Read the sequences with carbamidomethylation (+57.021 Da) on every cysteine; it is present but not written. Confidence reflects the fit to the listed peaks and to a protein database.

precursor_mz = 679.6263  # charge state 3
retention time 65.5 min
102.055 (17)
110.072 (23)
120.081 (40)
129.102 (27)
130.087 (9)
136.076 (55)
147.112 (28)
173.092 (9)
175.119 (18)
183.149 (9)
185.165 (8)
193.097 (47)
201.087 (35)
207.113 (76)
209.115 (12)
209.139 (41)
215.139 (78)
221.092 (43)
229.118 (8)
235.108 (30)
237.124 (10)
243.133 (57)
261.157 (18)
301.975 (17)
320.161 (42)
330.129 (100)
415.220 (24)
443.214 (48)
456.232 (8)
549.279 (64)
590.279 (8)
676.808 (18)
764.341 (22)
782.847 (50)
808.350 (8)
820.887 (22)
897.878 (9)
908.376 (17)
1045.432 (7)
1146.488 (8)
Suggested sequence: IEDDPDGSGTTHLFNCMK
Est. probability: 60%
What each peak is: imm E (102.055), imm H (110.072), imm F (120.081), y1-H2O (129.102), y1-NH3 (130.087), y1 (147.112), a2 (215.139), b2 (243.133), y12(2+) (676.808), y14(2+) (782.847), y16(2+) (897.878)

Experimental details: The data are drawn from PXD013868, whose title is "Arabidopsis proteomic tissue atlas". Sample source (organism): Arabidopsis thaliana. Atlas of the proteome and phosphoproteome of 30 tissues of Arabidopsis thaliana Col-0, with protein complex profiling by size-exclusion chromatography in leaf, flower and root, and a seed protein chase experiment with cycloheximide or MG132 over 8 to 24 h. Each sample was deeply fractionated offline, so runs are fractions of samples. Recorded for this sample: strain: Columbia-0; genotype: wild type. Proteins were proteolysed with trypsin. Instrument: Q Exactive HF; fragmentation: HCD.